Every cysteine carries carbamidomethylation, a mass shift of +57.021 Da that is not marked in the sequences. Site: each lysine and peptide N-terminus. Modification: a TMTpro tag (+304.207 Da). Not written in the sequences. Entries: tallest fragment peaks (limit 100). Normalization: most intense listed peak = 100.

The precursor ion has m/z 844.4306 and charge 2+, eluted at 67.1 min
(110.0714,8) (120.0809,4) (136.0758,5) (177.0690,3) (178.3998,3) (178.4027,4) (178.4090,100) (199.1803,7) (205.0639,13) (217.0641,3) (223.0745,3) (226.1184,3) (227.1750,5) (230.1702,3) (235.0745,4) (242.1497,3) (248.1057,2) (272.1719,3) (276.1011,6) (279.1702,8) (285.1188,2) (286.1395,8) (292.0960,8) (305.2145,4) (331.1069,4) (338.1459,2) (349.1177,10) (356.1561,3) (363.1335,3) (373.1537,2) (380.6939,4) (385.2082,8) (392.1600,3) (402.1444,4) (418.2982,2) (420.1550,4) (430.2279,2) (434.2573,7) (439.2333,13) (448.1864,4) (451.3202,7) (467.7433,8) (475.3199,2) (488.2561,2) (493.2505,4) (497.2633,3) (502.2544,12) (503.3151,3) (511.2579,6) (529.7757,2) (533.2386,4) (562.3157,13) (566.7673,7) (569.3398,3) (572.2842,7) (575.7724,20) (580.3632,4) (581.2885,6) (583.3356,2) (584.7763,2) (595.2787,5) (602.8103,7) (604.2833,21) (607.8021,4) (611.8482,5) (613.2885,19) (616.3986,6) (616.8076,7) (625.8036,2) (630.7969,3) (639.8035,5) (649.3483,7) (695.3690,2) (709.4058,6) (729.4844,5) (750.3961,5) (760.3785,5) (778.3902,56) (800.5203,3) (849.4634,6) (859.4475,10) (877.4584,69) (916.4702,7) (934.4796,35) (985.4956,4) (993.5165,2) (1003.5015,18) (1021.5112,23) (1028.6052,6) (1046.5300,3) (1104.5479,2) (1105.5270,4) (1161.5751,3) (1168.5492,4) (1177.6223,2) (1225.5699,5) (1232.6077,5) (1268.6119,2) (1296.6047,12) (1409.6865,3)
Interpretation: EQSEVGSM[Oxidation]GALLF
Chance of being right: 99%
Modifications: oxidation on M8 | Chemical formula: C67[13C]7H119N15[15N]2O25S | Calculated monoisotopic mass: 1686.8459 Da | Precursor mass error: +0.4 ppm | Matched intensity: 44% | Source protein: Protein transport protein Sec61 subunit alpha isoform 1 (SEC61A1, P61619) | Location: 464-476
What each peak is:
120.0809 → immonium F
242.1497 → int(GAL)
276.1011 → int(M[Oxidation]GA)
279.1702 → y2
286.1395 → int(EVG)
292.0960 → int(GSM[Oxidation])
305.2145 → whole tag
349.1177 → int(GSM[Oxidation]G)
363.1335 → int(SM[Oxidation]GA)
434.2573 → b1
562.3157 → b2
649.3483 → b3
750.3961 → a4
760.3785 → b4-H2O
778.3902 → b4
849.4634 → a5
859.4475 → b5-H2O
877.4584 → b5
916.4702 → b6-H2O
934.4796 → b6
993.5165 → a7
1003.5015 → b7-H2O
1021.5112 → b7
1104.5479 → b8-CH4SO
1161.5751 → b9-CH4SO
1168.5492 → b8
1225.5699 → b9
1232.6077 → b10-CH4SO
1268.6119 → a10
1296.6047 → b10
1409.6865 → b11

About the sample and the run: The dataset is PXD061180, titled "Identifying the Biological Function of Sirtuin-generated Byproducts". Derived from Homo sapiens. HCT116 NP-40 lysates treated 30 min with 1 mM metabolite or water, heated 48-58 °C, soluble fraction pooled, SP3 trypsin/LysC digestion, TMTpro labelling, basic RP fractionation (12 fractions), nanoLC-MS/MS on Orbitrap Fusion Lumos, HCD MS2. Sample details: strain: HCT116; material: cell lysate; extract: soluble fraction after 48-58 °C heat gradient; multiplexed treatments: water control, O-acetyl-ADP-ribose, ADP-ribose, nicotinamide, NAD, AMP (1 mM each). The peptides result from digestion with trypsin. Peptides were fragmented with HCD and the spectra were recorded on Orbitrap Fusion Lumos.